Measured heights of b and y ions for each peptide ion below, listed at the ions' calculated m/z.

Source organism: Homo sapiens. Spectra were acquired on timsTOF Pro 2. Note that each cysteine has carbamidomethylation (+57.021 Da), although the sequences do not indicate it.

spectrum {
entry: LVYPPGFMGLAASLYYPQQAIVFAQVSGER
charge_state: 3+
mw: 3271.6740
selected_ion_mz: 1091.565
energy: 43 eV
|m/z|Rel. Int.|Annotation|
|---|---|---|
|361.183|100|y3|
|448.215|45|y4|
|496.762|81|y9++|
|547.283|37|y5|
|675.342|47|y6|
|746.379|32|y7|
|765.407|55|y14++|
|774.419|21|b7|
|846.939|67|y15++|
|893.448|48|y8|
|905.459|21|b8|
|992.516|28|y9|
|1028.529|35|y18++|
|1064.047|62|y19++|
|1075.564|20|b10|
|1105.600|22|y10|
|1176.637|12|y11|
|1184.618|29|y22++|
|1304.671|45|b13|
|1304.696|12|y12|
|1400.710|37|y26++|
|1449.236|74|y27++|
|1529.807|21|y14|
|1580.818|29|b15|
}

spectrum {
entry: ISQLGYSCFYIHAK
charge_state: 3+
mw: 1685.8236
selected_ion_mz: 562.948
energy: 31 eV
|m/z|Rel. Int.|Annotation|
|---|---|---|
|329.182|39|b3|
|355.209|48|y3|
|442.266|35|b4|
|468.293|45|y4|
|499.287|31|b5|
|594.779|70|y9++|
|623.290|84|y10++|
|631.356|35|y5|
|662.351|48|b6|
|679.832|73|y11++|
|735.348|53|b12++|
|770.866|57|b13++|
|778.425|100|y6|
|787.377|24|y13++|
|938.455|58|y7|
|1025.487|27|y8|
|1188.551|44|y9|
|1245.572|39|y10|
|1358.656|24|y11|
}

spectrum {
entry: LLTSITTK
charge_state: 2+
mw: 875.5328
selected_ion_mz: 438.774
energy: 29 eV
|m/z|Rel. Int.|Annotation|
|---|---|---|
|227.175|7|b2|
|248.160|12|y2|
|349.208|14|y3|
|415.255|10|b4|
|462.292|10|y4|
|549.324|27|y5|
|650.372|100|y6|
|730.435|7|b7|
|763.456|27|y7|
}

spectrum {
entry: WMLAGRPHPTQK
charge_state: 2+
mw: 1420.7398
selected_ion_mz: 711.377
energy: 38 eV
|m/z|Rel. Int.|Annotation|
|---|---|---|
|275.171|100|y2|
|707.383|78|y6|
|715.371|69|b6|
|949.482|74|b8|
|991.543|79|y9|
|1104.627|83|y10|
}

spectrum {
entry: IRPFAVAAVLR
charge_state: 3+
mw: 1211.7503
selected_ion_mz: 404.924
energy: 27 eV
|m/z|Rel. Int.|Annotation|
|---|---|---|
|270.192|7|b2|
|288.203|13|y2|
|293.179|11|b5++|
|387.271|14|y3|
|413.750|14|b8++|
|458.309|37|y4|
|514.314|12|b4|
|529.346|61|y5|
|550.340|13|y10++|
|585.351|100|b5|
|628.414|16|y6|
|684.419|27|b6|
|699.451|13|y7|
|755.456|9|b7|
|826.493|6|b8|
|925.562|6|b9|
}